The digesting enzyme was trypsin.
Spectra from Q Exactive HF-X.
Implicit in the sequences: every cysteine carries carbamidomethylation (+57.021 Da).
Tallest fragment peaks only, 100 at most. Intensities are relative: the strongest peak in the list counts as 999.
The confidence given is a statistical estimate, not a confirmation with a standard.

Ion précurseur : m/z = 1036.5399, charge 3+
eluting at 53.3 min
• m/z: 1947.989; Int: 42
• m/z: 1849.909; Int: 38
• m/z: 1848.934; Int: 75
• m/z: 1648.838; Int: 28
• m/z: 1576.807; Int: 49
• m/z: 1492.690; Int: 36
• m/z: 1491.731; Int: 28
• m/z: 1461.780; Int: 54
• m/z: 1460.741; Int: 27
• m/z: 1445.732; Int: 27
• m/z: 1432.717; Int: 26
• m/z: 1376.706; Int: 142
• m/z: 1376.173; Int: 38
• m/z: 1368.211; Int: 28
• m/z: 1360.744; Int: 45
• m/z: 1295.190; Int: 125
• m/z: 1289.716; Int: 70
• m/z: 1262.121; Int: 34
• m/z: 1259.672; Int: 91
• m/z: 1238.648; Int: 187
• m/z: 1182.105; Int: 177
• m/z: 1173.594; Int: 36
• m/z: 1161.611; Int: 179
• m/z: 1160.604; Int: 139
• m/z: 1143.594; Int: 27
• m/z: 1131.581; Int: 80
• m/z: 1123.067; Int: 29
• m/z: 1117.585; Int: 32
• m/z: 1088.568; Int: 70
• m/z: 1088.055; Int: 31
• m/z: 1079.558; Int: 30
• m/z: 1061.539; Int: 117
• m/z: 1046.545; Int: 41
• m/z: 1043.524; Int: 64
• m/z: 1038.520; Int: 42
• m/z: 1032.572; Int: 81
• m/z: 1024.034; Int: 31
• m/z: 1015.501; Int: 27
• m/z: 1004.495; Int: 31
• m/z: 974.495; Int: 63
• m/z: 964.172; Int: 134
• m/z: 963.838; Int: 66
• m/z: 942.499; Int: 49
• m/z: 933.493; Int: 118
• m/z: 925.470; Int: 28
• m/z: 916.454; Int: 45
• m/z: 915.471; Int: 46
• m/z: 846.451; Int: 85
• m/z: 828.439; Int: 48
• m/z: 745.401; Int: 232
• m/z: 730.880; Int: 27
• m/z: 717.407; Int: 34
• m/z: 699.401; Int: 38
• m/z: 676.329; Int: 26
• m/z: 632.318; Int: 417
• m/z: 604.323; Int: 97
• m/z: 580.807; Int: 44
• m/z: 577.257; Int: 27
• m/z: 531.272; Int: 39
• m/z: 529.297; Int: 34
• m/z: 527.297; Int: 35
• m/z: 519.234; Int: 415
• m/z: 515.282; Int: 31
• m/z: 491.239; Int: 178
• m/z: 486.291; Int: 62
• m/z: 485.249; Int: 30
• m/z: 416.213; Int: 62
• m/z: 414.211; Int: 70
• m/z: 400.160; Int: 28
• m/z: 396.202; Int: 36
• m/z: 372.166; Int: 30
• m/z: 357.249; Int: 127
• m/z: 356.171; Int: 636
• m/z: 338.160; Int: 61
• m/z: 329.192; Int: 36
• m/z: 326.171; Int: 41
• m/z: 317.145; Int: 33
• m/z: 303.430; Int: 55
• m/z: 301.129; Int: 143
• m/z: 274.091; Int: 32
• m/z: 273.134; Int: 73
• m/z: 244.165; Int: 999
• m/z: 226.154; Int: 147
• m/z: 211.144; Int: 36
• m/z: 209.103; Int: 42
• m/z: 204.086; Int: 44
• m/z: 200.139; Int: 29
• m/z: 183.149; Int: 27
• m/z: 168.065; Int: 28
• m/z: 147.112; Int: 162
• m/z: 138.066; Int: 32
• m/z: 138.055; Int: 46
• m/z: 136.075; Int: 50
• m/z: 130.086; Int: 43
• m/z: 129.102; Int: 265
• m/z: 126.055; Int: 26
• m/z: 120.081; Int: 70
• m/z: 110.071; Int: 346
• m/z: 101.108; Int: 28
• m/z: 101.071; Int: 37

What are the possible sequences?
1. FAHYIITSQVVNSADTAKEVSFNVEIPK	very high, 99%

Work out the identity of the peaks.
147.11 = y1, 244.17 = y2, 357.25 = y3, 486.29 = y4, 699.40 = y6, 1032.57 = y9, 1161.61 = y10, 1289.72 = y11, 1360.74 = y12, 1461.78 = y13, 1576.81 = y14, 1848.93 = y17, 1947.99 = y18, 974.50 = y18^2, 1024.03 = y19^2, 1182.11 = y22^2, 1238.65 = y23^2, 1295.19 = y24^2, 1376.71 = y25^2, 963.84 = y26^3, 356.17 = b3, 519.23 = b4, 632.32 = b5, 745.40 = b6, 846.45 = b7, 933.49 = b8, 1061.54 = b9, 531.27 = b9^2, 1160.60 = b10, 580.81 = b10^2, 1259.67 = b11, 1460.74 = b13, 730.88 = b13^2, 1038.52 = b19^2, 1088.06 = b20^2, 1131.58 = b21^2, 1262.12 = b23^2, 1376.17 = b25^2, 1432.72 = b26^2, 129.10 = y1-18, 130.09 = y1-17, 226.15 = y2-18, 916.45 = y17-17^2, 1173.59 = y22-17^2, 1368.21 = y25-17^2, 338.16 = b3-18, 828.44 = b7-18, 915.47 = b8-18, 1043.52 = b9-18, 1143.59 = b10-17, 1123.07 = b21-17^2, 491.24 = a4, 604.32 = a5, 717.41 = a6, 183.15 = int(IP-28), 200.14 = int(AK), 209.10 = int(AH), 211.14 = int(IP), 273.13 = int(HY-28), 301.13 = int(HY), 317.15 = int(TSQ), 372.17 = int(AHY), 414.21 = int(HYI), 416.21 = int(TSQV), 485.25 = int(AHYI), 527.30 = int(HYII), 101.07 = imm(Q), 101.11 = imm(K), 110.07 = imm(H), 120.08 = imm(F), 136.08 = imm(Y), 964.17 = y26^3 13C